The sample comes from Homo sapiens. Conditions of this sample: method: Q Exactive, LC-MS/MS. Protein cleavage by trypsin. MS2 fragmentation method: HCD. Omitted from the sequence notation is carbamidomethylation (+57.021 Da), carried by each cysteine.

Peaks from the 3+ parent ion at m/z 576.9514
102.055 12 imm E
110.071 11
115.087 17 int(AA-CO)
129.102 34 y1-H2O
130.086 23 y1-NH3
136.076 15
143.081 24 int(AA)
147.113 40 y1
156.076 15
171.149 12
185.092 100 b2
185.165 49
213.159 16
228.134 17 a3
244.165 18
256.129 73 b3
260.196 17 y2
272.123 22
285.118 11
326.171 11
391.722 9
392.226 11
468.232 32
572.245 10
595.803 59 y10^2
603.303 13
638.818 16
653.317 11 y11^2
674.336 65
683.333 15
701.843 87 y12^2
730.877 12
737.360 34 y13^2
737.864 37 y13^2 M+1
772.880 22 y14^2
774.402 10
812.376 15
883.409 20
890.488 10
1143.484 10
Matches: {"[+42.0106]-AAAAPDSRVSEEENLK": "90%"}
Calculated monoisotopic mass: 1727.8326 Da
From protein: RRP15-like protein (RRP15, Q9Y3B9)
Protein positions: 2-17